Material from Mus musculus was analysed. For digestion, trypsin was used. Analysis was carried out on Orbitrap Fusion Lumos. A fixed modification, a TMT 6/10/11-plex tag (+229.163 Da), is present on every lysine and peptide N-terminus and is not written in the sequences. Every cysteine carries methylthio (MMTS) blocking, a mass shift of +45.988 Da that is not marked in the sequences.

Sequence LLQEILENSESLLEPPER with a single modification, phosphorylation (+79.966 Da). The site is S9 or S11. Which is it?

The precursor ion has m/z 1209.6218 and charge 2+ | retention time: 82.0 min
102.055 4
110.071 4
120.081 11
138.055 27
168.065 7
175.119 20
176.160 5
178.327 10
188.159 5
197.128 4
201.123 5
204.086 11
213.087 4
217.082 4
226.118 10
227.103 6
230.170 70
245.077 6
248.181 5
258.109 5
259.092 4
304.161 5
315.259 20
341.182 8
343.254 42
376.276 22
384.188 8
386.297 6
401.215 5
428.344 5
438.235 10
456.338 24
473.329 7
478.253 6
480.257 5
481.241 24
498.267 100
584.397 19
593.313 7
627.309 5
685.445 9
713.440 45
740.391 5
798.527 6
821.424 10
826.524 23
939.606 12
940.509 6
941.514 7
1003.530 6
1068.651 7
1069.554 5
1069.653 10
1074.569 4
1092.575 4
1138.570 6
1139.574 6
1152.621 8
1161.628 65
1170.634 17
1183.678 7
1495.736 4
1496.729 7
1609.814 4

Looking at y8 at 940.509 and y9 at 1069.554, the match is with S9, not with S11. Site assignment: S9 (LLQEILENS(+79.97)ESLLEPPER).

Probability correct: 99%
Ions assigned:
498.267  y4
230.170  cleaved tag
713.440  b4
343.254  b1
456.338  b2
481.241  y4-NH3
826.524  b5
315.259  a1
175.119  y1
584.397  b3
939.606  b6
685.445  a4
384.188  y3-NH3
1068.651  b7
941.514  y8 M+1
227.103  int EP
1139.574  y10-H3PO4 M+1
940.509  y8
1138.570  y10-H3PO4
798.527  a5
627.309  y5
428.344  a2
480.257  y4-H2O
258.109  int QE
740.391  y6
401.215  y3
201.123  int SL
1069.554  y9
304.161  y2
102.055  immonium E
217.082  int ES